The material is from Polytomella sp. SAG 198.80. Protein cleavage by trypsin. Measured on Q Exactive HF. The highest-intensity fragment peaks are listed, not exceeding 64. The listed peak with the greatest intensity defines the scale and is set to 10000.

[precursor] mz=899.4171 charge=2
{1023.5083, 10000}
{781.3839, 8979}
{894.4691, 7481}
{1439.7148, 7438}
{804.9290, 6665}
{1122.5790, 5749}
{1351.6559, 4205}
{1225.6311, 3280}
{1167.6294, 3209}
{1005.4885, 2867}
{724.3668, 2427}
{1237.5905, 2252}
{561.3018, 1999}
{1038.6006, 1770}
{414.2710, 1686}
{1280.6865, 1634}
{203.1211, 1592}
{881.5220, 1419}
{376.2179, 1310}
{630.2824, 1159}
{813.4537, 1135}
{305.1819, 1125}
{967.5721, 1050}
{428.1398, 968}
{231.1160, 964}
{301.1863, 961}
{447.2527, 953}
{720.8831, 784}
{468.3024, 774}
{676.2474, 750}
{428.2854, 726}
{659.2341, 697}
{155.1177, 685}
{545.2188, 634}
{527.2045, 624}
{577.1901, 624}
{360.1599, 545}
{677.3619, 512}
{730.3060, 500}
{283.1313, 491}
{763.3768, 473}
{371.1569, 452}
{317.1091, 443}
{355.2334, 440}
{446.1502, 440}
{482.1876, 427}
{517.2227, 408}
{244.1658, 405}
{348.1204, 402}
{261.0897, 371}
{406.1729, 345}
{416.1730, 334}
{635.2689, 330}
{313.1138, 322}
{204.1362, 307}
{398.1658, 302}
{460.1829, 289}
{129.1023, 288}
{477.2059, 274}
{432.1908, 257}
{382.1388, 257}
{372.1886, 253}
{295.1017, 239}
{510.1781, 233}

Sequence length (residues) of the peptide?
17 residues long.

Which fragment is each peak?
y2	204.14
y3	305.18
y4	376.22
y5	447.25
y6	561.30
y7	724.37
y8	781.38
y9	894.47
y10	1023.51
y11	1122.58
y12	1237.59
y13	1351.66
b2	231.12
b3	360.16
b6	676.25
y1-H2O	129.10
y8-H2O	763.38
y10-H2O	1005.49
b6-NH3	659.23
a2	203.12
int. ME	261.09
int. SND	317.11
int. MES	348.12
int. GYNA	406.17
int. ESND	446.15

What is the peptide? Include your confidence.
- VMESNDVELGYNAATGK, probability 0.99

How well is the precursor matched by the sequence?
m/z calculated: 899.4198. Resulting error: -3.0 ppm.